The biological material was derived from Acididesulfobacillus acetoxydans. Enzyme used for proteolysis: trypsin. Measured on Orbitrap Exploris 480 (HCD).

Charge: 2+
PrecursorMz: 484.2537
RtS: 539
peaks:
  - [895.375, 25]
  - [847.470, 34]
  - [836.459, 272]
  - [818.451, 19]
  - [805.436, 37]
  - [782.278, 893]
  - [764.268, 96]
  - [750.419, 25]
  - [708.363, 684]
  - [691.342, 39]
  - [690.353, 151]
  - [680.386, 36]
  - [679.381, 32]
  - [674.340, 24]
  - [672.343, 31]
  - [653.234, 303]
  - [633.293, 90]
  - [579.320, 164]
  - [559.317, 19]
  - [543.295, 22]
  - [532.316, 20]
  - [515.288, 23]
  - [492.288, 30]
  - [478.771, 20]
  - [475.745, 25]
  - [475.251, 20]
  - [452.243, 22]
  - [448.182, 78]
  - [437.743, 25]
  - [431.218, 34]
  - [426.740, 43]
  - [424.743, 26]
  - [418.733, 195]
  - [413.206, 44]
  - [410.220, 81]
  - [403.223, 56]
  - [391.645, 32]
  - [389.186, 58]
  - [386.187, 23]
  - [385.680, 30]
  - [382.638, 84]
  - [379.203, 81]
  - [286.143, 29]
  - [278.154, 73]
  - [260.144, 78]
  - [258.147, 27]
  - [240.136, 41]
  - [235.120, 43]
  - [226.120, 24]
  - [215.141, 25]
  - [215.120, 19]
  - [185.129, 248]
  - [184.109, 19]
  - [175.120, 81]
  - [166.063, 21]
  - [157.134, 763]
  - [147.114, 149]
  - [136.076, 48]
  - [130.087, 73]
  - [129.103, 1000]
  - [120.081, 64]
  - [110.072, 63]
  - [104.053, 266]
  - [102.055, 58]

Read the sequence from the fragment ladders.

The precursor m/z of 484.2537 at charge 2+ translates to a neutral mass of 966.493 Da.

y ladder, starting at 19.018 for water plus a proton, read from the C-terminus:
y1 147.114: +128.096 = K
y2 278.154: +131.040 = M
y3 379.203: +101.049 = T
y4 492.288: +113.085 = L/I
y5 579.320: +87.032 = S
y6 708.363: +129.043 = E
y7 836.459: +128.096 = K
MH+ - last y ion: 131.04 = M

b ladder, read from the N-terminal end, beginning with a proton (1.007):
b2 260.144: +259.137 = maybe K + M; order not shown
b3 389.186: +129.042 = E
b? 690.353: +301.167 = residues not identified by this step
From the final b ion to the full peptide (MH+, water subtracted): 259.14 = maybe K + M; order not shown

MKESLTMK matches; calculated mass 966.488 Da. The ladders do not distinguish L from I.

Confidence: 99%
Peak assignments: y1 = 147.114 | y2 = 278.154 | y3 = 379.203 | y4 = 492.288 | y5 = 579.320 | y6 = 708.363 | y7 = 836.459 | y7++ = 418.733 | b2 = 260.144 | b3 = 389.186 | b6 = 690.353 | y1-H2O = 129.103 | y1-NH3 = 130.087 | y6-NH3 = 691.342 | y7-H2O = 818.451 | y7-NH3++ = 410.220 | b6-H2O = 672.343 | precursor-H2O++ = 475.251 | precursor-NH3++ = 475.745 | internal-ESLT = 431.218 | immonium E = 102.055 | immonium M = 104.053